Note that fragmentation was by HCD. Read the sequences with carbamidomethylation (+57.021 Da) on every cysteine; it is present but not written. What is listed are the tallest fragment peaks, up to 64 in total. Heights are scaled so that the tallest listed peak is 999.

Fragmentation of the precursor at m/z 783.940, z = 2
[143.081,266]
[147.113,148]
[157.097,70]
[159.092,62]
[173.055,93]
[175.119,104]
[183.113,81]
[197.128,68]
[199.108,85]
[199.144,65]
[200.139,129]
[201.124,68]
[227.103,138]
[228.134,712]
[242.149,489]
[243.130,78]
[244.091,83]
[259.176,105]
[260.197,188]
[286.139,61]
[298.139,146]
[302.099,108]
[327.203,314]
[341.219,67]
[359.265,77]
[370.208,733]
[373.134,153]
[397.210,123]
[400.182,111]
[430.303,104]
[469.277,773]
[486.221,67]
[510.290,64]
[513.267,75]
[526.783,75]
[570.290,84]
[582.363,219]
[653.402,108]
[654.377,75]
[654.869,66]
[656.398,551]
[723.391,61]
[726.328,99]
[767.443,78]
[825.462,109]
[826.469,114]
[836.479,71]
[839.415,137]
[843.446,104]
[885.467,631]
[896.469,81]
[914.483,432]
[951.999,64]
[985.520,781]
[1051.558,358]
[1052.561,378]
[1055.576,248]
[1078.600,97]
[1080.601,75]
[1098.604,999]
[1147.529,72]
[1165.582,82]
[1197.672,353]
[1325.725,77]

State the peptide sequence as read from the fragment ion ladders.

The precursor at m/z 783.940, charge 2+, has a neutral mass of 1565.865 Da.

y ions read from the C-terminal end; the starting point is water plus a proton (19.018):
y1 147.113: +128.095 = K
y2 260.197: +113.084 = L/I
y3 359.265: +99.068 = V
y4 430.303: +71.038 = A
y6 656.398: +226.095 = a gap that could be E + P
y8 914.483: +258.085 = possibly E + E
y9 985.520: +71.037 = A
y10 1098.604: +113.084 = L/I
y11 1197.672: +99.068 = V
y12 1325.725: +128.053 = Q
Going from the last y ion to the whole peptide (MH+): 241.15 = a gap that could be L/I + Q

Reading the b ions from the N-terminus, with a proton (1.007) as the start:
b? 143.081: +142.074 = possibly A + A
b? 242.149: +99.068 = V
b? 370.208: +128.059 = Q
b? 469.277: +99.069 = V
b? 582.363: +113.086 = L/I
b? 653.402: +71.039 = A

The steps fix [gap 142.074]VQVLA[gap 258.085][gap 226.095]AVLK, where a mass stands for residues that they leave open. L stands for leucine or isoleucine, which have the same mass.

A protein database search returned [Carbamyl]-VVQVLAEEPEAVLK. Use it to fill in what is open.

142.074 = [Carbamyl]-V (calculated 142.074)
258.085 = EE (calculated 258.085)
226.095 = PE (calculated 226.095)
Its calculated mass is 1565.866 Da, and the precursor gives 1565.865.

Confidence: confident
Interpreted peaks: 143.081 = b1, 147.113 = y1, 199.108 = int. EP-CO, 200.139 = int. VQ-CO, 227.103 = int. EP, 228.134 = int. VQ, 242.149 = b2, 260.197 = y2, 298.139 = int. PEA, 327.203 = int. VQV, 341.219 = int. QVL, 359.265 = y3, 370.208 = b3, 397.210 = int. PEAV, 430.303 = y4, 469.277 = b4, 510.290 = int. PEAVL, 582.363 = b5, 653.402 = b6, 656.398 = y6, 896.469 = y8-H2O, 914.483 = y8, 985.520 = y9, 1080.601 = y10-H2O, 1098.604 = y10, 1197.672 = y11, 1325.725 = y12